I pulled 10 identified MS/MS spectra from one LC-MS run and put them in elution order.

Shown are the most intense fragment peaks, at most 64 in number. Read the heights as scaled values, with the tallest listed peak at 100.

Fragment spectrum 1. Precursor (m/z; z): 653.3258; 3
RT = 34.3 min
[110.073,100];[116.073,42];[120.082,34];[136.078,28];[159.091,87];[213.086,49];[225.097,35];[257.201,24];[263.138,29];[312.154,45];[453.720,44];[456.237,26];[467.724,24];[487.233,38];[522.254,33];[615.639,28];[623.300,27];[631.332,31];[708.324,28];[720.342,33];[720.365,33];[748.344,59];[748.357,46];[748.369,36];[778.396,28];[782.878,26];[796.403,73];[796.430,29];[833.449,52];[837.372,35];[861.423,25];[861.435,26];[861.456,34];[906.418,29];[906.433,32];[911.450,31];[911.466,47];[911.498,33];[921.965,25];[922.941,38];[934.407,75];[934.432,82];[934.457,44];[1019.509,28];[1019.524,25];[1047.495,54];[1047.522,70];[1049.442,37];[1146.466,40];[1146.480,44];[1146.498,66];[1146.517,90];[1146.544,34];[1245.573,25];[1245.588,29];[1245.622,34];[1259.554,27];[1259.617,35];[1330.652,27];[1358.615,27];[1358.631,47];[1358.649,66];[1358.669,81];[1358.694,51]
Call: LPEMRAYWPDVIHSFP
Est. probability: 0.99
Not ruled out: none close
Modifications: none; Bond coverage: 8 of 15; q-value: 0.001; Residues whose order the peaks leave open: P2-Y7, P9-D10, H13-S14
Assigned peaks: 110.073 = immonium H; 116.073 = y1; 120.082 = immonium F; 136.078 = immonium Y; 159.091 = immonium W; 263.138 = y2; 312.154 = internal PDV; 456.237 = y8^2; 487.233 = y4; 522.254 = internal MRAY; 615.639 = y15^3; 748.344 = internal PEMRAY; 796.403 = y7-18; 833.449 = a7; 861.423 = b7; 911.466 = y8; 921.965 = b15^2; 922.941 = y15^2; 1019.524 = a8; 1047.495 = b8; 1259.617 = b10; 1330.652 = a11; 1358.649 = b11

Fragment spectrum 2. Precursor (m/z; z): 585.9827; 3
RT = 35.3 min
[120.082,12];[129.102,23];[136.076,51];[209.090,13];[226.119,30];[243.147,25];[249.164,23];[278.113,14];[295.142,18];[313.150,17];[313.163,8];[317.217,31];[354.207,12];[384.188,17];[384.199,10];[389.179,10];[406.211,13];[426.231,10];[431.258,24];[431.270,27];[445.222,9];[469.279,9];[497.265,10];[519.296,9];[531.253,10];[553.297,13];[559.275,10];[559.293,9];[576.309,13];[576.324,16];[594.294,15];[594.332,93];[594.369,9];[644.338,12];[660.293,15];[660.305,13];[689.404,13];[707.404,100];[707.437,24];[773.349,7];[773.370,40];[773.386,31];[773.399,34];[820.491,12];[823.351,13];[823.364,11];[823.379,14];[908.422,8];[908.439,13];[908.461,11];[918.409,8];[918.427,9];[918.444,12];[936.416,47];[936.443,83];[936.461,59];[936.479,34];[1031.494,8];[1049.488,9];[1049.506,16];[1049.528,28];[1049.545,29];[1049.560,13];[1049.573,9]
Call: LPSQAFEYILYNKGI
Est. probability: 0.99
Not ruled out: none close
Modifications: none; Bond coverage: 9 of 14; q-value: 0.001; Residues whose order the peaks leave open: L1-P2, S3-Q4, L10-Y11, K13-I15
Assigned peaks: 120.082 = immonium F; 136.076 = immonium Y; 243.147 = internal NK; 278.113 = internal YN; 295.142 = internal PSQ-18; 313.150 = internal PSQ; 317.217 = y3; 354.207 = y6^2; 384.188 = internal PSQA; 406.211 = internal YNK; 426.231 = b4; 431.258 = y4; 469.279 = a5; 497.265 = b5; 519.296 = internal LYNK; 531.253 = internal PSQAF; 553.297 = internal YILY; 644.338 = b6; 660.293 = internal PSQAFE; 707.404 = y6; 773.386 = b7; 773.399 = y13^2; 820.491 = y7; 908.439 = a8; 936.443 = b8; 1049.528 = b9

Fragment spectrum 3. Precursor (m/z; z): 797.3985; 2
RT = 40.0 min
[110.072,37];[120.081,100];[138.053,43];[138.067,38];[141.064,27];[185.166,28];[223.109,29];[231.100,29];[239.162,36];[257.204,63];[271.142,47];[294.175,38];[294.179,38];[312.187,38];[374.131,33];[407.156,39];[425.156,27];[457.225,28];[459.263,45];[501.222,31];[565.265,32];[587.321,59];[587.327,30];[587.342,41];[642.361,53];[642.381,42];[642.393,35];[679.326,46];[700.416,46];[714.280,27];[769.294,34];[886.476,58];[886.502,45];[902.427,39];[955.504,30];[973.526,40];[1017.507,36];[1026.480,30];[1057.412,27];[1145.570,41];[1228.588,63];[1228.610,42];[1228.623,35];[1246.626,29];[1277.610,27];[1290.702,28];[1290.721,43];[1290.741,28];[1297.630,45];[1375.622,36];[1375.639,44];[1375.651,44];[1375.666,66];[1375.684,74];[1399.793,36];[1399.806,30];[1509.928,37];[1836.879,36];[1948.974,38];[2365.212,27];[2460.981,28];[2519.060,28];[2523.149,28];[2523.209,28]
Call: IPTLFQWSDGTEVT
Est. probability: 0.98
Not ruled out: none close
Modifications: none; Bond coverage: 7 of 13; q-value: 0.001; Residues whose order the peaks leave open: I1-T3, L4-Q6, D9-G10, V13-T14
Assigned peaks: 120.081 = immonium F; 294.179 = b3-18; 312.187 = b3; 459.263 = internal PTLF; 587.321 = internal PTLFQ; 700.416 = b6; 886.476 = b7; 955.504 = b8-18; 973.526 = b8; 1145.570 = b10; 1228.610 = b11-18; 1246.626 = b11; 1375.651 = b12

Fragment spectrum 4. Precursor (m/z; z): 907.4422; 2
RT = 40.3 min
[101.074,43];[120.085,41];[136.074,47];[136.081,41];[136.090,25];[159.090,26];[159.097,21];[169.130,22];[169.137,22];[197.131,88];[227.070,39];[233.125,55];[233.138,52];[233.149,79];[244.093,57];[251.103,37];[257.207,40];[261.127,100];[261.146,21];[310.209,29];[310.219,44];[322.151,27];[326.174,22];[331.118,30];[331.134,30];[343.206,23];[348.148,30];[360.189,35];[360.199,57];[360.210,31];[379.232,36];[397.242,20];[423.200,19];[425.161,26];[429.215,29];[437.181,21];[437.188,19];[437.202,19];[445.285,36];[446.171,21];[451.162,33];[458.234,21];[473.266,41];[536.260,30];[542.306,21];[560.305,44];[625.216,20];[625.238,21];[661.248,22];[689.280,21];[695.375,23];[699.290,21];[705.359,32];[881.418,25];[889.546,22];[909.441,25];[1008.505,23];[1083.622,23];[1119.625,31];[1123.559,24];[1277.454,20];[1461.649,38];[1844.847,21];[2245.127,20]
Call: YPVISYWVDSQDQTL
Est. probability: 0.99
Not ruled out: none close
Modifications: none; Bond coverage: 8 of 14; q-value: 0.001; Residues whose order the peaks leave open: Y1-P2, Y6-W7, S10-Q13, T14-L15
Assigned peaks: 136.074 = immonium Y; 159.090 = immonium W; 233.125 = a2; 233.149 = y2; 261.127 = b2; 310.209 = internal PVI; 331.118 = internal DSQ; 343.206 = y3-18; 360.189 = b3; 397.242 = internal PVIS; 437.181 = internal SYW; 445.285 = a4; 458.234 = y4-18; 473.266 = b4; 542.306 = b5-18; 560.305 = b5; 705.359 = b6-18; 909.441 = b7; 1008.505 = b8; 1123.559 = b9

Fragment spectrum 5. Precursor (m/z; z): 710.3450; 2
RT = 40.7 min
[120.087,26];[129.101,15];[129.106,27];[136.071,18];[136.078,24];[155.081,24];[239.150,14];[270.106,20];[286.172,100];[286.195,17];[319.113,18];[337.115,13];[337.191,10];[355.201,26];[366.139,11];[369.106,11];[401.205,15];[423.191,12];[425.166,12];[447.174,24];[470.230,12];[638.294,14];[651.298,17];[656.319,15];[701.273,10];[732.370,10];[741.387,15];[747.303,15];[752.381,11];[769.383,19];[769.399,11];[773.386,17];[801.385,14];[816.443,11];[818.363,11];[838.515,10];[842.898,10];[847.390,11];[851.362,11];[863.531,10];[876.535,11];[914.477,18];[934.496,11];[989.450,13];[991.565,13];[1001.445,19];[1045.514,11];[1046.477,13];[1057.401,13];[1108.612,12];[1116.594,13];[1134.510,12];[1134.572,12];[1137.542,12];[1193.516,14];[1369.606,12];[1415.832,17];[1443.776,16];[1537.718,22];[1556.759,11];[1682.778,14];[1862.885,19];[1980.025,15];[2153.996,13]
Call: IDGPLSWYSDPGL
Est. probability: 0.90
Not ruled out: none close
Modifications: none; Bond coverage: 4 of 12; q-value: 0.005; Residues whose order the peaks leave open: I1-G3, P4-W7, Y8-S9, P11-L13
Assigned peaks: 136.078 = immonium Y; 270.106 = internal DGP; 286.172 = y3; 355.201 = internal GPLS; 401.205 = y4; 470.230 = y5-18; 651.298 = y6; 741.387 = a7; 769.383 = b7; 1001.445 = b9-18; 1134.510 = b10; 1134.572 = y10

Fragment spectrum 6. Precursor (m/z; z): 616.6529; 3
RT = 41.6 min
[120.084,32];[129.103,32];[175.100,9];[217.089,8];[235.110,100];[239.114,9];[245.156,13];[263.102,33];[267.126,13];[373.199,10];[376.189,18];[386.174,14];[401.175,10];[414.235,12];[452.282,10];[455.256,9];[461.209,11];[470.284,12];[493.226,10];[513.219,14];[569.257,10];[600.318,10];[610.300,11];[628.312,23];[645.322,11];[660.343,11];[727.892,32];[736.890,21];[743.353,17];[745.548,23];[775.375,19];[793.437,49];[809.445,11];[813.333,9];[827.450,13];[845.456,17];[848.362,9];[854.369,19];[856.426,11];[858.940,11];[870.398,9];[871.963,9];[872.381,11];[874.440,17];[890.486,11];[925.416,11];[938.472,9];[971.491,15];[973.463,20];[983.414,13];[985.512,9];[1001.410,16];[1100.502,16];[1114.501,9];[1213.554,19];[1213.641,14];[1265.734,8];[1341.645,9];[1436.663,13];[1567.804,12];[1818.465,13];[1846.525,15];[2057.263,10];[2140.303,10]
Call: DFLETHFLDEEVKLI
Est. probability: 0.90
Not ruled out: none close
Modifications: none; Bond coverage: 5 of 14; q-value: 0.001; Residues whose order the peaks leave open: D1-F2, E4-H6, F7-L8, D9-L14
Assigned peaks: 120.084 = immonium F; 235.110 = a2; 263.102 = b2; 376.189 = b3; 414.235 = y7-18^2; 493.226 = b8-18^2; 727.892 = y12-18^2; 736.890 = y12^2; 743.353 = b6; 793.437 = y13^2; 827.450 = y7-18; 845.456 = y7; 858.940 = b14^2; 872.381 = b7-18; 985.512 = b8-18; 1100.502 = b9-18; 1567.804 = y13-18

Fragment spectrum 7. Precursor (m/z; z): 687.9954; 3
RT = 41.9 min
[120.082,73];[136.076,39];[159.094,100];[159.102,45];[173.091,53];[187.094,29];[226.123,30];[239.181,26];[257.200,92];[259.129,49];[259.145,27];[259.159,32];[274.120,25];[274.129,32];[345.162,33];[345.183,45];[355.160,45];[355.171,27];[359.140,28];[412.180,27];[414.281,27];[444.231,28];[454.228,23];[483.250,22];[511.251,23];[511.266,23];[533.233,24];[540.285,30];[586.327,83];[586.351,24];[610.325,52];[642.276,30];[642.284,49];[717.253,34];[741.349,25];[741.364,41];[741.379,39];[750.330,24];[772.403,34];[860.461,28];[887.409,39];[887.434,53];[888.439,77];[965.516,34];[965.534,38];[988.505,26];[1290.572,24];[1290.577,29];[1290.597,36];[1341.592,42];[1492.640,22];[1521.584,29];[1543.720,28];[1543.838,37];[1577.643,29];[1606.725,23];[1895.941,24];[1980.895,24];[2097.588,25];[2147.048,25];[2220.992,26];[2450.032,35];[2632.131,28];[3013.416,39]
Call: VPQEGVMFWTDWGDLKPG
Est. probability: 0.99
Not ruled out: none close
Modifications: none; Bond coverage: 11 of 17; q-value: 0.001; Residues whose order the peaks leave open: V1-E4, G13-D14, L15-K16, P17-G18
Assigned peaks: 120.082 = immonium F; 159.094 = immonium W; 173.091 = y2; 355.160 = internal PQE; 359.140 = internal DWG; 412.180 = internal PQEG; 414.281 = y4; 444.231 = y8^2; 454.228 = b4; 511.251 = b5; 586.327 = y6; 610.325 = b6; 741.364 = b7; 772.403 = y7; 887.434 = y8; 888.439 = b8; 988.505 = y9; 1290.577 = b11

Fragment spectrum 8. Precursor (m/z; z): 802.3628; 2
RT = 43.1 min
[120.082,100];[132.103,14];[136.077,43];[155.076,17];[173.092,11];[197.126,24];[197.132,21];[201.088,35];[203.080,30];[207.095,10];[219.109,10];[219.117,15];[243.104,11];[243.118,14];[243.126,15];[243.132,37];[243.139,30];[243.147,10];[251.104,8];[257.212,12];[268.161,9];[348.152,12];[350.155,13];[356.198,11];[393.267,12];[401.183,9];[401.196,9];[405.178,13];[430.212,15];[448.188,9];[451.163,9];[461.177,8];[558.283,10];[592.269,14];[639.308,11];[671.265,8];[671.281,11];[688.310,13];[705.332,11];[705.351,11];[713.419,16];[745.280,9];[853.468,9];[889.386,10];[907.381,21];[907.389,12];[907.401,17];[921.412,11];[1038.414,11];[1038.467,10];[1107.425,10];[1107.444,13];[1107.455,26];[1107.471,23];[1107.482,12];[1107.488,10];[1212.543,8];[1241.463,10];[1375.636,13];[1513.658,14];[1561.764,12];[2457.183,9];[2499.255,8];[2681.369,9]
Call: MALNQFSDMSFAEI
Est. probability: 0.99
Not ruled out: none close
Modifications: none; Bond coverage: 7 of 13; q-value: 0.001; Residues whose order the peaks leave open: M1-A2, L3-N4, S7-D8, S10-E13
Assigned peaks: 120.082 = immonium F; 132.103 = y1; 203.080 = b2; 243.132 = y2-18; 348.152 = internal FAE; 356.198 = internal LNQ; 430.212 = b4; 558.283 = b5; 688.310 = b6-17; 705.332 = b6; 889.386 = b8-18; 907.401 = b8; 1038.414 = b9; 1107.455 = b10-18

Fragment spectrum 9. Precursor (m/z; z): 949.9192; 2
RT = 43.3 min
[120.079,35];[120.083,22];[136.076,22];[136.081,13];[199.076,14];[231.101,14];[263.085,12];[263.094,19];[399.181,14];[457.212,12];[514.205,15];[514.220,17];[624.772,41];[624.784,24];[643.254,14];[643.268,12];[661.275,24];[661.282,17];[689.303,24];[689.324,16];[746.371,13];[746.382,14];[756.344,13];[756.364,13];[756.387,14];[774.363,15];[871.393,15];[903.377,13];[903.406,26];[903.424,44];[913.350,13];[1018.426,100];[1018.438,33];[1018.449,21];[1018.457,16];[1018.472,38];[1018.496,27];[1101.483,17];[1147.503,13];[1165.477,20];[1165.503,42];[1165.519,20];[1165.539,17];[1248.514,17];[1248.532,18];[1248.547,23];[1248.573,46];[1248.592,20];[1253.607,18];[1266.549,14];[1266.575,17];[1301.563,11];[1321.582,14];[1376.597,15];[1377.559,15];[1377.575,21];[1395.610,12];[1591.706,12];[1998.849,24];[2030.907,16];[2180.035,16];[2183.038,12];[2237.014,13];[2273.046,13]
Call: FPTEADLEDFTEAAVDE
Est. probability: 0.98
Not ruled out: none close
Modifications: none; Bond coverage: 8 of 16; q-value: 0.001; Residues whose order the peaks leave open: F1-D6, A13-V15, D16-E17
Assigned peaks: 120.079 = immonium F; 263.085 = y2; 399.181 = internal PTEA; 457.212 = b4-18; 514.220 = internal PTEAD; 643.268 = b6-18; 661.282 = b6; 746.371 = a7; 756.364 = b7-18; 774.363 = b7; 903.406 = b8; 1018.438 = b9; 1147.503 = b10-18; 1165.503 = b10; 1248.547 = b11-18; 1266.549 = b11; 1377.575 = b12-18; 1395.610 = b12

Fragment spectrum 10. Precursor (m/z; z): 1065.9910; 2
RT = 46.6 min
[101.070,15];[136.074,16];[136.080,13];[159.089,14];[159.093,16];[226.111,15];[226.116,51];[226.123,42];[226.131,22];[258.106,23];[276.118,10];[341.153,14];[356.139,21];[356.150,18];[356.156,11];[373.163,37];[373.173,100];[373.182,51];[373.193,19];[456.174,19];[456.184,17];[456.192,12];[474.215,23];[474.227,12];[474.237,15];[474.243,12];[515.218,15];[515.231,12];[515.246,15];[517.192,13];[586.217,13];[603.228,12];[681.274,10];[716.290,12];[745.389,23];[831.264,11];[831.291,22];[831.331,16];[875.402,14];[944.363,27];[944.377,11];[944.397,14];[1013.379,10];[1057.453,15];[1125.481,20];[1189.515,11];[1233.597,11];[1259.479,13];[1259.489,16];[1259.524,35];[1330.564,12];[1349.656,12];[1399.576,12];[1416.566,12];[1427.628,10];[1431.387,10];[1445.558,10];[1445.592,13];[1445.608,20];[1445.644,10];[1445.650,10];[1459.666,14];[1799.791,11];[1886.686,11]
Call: LPDQDEMDLSDWLVTPQE
Est. probability: 0.90
Not ruled out: none close
Modifications: none; Bond coverage: 7 of 17; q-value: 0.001; Residues whose order the peaks leave open: L1-D8, S10-D11, L13-V14, Q17-E18
Assigned peaks: 101.070 = immonium Q; 159.093 = immonium W; 258.106 = y2-18; 276.118 = y2; 356.150 = y3-17; 373.173 = y3; 456.174 = internal PDQD; 474.215 = y4; 681.274 = b6-17; 944.363 = b8; 1057.453 = b9; 1259.524 = b11; 1427.628 = b12-18; 1445.592 = b12

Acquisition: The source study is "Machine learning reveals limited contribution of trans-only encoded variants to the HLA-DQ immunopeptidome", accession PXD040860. The material is from Homo sapiens. HLA-DQ-bound peptides were purified with an HLA-DQ-specific antibody from 16 HLA-homozygous B lymphoblastoid cell lines covering 14 frequent HLA-DQ molecules. The data were used to train and evaluate a peptide presentation predictor and to test whether trans-only HLA-DQ alpha/beta variants contribute to the HLA-DQ immunopeptidome. Each cell line's eluate was fractionated by reversed-phase HPLC, and each fraction was run separately. Conditions of this sample: run type: fraction series; strain: IHW09004; material: HLA-homozygous B lymphoblastoid cells; medium: RPMI with 15% fetal bovine serum and sodium pyruvate; extract: HLA-DQ-bound peptides (SPVL3 antibody affinity eluate); fraction: RP-HPLC fraction 26. Protease: none. What were the spectra measured on? TripleTOF 5600.